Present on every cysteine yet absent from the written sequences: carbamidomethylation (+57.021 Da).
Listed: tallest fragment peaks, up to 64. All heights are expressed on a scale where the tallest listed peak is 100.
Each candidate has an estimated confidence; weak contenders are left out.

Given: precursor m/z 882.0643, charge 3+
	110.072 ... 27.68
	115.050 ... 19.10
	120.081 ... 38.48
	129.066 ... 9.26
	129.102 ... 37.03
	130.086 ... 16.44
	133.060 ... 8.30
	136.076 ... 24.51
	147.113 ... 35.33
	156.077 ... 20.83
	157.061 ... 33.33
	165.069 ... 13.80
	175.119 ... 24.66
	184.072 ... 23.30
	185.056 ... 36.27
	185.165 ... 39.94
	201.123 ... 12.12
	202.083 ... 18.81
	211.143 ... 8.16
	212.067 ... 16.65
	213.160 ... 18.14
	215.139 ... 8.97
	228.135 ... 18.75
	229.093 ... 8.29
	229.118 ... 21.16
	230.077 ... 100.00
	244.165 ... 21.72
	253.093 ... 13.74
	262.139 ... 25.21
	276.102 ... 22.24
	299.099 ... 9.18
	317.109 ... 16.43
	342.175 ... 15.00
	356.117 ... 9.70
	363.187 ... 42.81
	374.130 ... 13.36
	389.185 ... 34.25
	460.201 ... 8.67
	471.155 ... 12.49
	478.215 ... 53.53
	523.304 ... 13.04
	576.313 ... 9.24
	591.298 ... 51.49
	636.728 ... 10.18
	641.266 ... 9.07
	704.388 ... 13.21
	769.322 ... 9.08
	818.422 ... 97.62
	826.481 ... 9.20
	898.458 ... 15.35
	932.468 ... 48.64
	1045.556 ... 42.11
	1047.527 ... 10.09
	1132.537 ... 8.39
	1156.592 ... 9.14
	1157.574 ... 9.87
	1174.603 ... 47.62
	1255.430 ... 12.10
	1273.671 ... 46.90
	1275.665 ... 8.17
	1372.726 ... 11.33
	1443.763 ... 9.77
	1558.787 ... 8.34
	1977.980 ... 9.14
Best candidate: NN[Deamidated]SGNDGAAM[Oxidation]HDAVVELNNLLDTDK (likely, 65%); alternatively N[Deamidated]NSGNDGAAM[Oxidation]HDAVVELNNLLDTDK (long shot, 35%)
Ion assignments, assuming the first:
ion	m/z
b2	230.08
y7	818.42
y4	478.22
y5	591.30
y8	932.47
y10	1174.60
y11	1273.67
y3	363.19
y9	1045.56
y1-H2O	129.10
y1	147.11
H immonium	110.07
y2	262.14
VE internal	229.12
a2	202.08
LN internal	228.14
b2-H2O	212.07
y1-NH3	130.09
b3	317.11
LNN internal	342.18
HD internal	253.09
b4	374.13
y6	704.39
b5-NH3	471.16
VE-CO internal	201.12
b13-NH3	1255.43
y12	1372.73
b13++	636.73
y10-NH3	1157.57
y13	1443.76
b4-H2O	356.12
GA internal	129.07
b3-H2O	299.10
y19-CH4SO	1977.98
y10-H2O	1156.59
y4-H2O	460.20
y14	1558.79
NN internal	229.09

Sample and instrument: Species listed for the study: Spodoptera frugiperda and Trichoplusia ni. Experimental condition: strain: Sf21; material: cells; extract: tryptic peptides, high pH reversed-phase prefractionated; method: MaxQuant Andromeda peak list, HCD FTMS. Digest: trypsin. Fragment m/z values are singly charged equivalents where a charge could be assigned, and as recorded otherwise.